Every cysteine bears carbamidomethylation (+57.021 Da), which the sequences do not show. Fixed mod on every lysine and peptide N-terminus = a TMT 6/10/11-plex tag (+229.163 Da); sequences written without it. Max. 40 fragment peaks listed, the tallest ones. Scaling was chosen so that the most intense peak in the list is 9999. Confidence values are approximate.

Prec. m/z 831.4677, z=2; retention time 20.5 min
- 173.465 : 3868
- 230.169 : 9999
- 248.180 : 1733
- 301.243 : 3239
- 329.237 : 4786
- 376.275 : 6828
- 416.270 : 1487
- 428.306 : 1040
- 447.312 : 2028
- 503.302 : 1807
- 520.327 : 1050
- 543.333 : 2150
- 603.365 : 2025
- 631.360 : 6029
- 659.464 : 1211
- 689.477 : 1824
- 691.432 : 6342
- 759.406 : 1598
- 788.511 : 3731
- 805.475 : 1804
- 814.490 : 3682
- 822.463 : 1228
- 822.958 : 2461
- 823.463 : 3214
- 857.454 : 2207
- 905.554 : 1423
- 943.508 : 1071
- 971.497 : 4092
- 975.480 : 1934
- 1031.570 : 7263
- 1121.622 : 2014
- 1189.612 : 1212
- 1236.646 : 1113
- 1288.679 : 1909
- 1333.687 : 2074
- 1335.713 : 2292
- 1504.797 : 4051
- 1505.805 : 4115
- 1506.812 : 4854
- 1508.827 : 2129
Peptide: VSSQPENPFAK
How sure: 99%
Modifications: only the fixed ones
Monoisotopic mass: 1660.9190 Da
Precursor error: +1.1 ppm
Share of listed intensity explained: 59%
Cleavages seen: 8 of 10
Species: Chaetomium thermophilum
Precursor neutral mass: 1660.921 Da
Order not fixed by the main ion series: P5-E6, P8-F9
Matched peaks: 376.28 y1 | 447.31 y2 | 691.43 y4 | 805.48 y5 | 1031.57 y7 | 1333.69 y10 | 329.24 b1 | 416.27 b2 | 503.30 b3 | 631.36 b4 | 857.45 b6 | 971.50 b7 | 301.24 a1 | 603.37 a4 | 943.51 a7 | 822.46 p-H2O++ | 822.96 p-NH3++ | 230.17 whole tag | 823.46 p-NH3++ isotope

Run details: The specimen is from Thermochaetoides thermophila. The protein sample was treated with trypsin for digestion. MS instrument: Q Exactive Plus | fragmentation: HCD.